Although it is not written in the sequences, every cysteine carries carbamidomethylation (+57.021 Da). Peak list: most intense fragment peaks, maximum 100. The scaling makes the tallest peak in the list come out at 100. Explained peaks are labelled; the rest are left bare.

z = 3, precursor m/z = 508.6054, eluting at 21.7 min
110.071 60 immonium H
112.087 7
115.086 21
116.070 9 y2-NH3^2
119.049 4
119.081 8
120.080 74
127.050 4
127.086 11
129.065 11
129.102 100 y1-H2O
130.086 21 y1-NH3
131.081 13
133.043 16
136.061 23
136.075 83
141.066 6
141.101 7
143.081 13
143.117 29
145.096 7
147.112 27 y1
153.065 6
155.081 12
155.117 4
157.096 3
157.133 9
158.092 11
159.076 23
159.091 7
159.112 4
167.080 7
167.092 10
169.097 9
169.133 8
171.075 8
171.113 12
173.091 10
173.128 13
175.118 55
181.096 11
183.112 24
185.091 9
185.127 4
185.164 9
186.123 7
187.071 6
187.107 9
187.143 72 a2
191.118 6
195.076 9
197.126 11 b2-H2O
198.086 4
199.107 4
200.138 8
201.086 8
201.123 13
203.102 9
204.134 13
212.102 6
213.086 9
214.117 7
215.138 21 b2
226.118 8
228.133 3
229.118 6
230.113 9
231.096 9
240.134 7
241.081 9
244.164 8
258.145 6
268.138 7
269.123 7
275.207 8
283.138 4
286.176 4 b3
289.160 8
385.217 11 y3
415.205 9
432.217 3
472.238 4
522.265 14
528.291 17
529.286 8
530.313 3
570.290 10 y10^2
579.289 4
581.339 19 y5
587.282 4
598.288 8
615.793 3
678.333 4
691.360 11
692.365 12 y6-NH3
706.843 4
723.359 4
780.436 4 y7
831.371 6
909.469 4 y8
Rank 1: TIAVTEEAQPVHTK (confidence 0.99)
PTMs: none; Elemental formula: C66H110N18O23; Calculated mass: 1522.7991 Da; Matched intensity: 29%; Bonds covered: 8 of 13; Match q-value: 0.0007; Precursor neutral mass: 1522.794 Da; Order taken from the database: T1-I2, T5-E6, A8-Q9, P10-V11, H12-T13

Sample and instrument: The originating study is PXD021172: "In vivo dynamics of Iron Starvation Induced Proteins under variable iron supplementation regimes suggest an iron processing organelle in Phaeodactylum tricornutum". The sample material stems from Phaeodactylum tricornutum. Experimental condition: material: cells. The protein sample was treated with trypsin for digestion. The data come from Q Exactive Plus.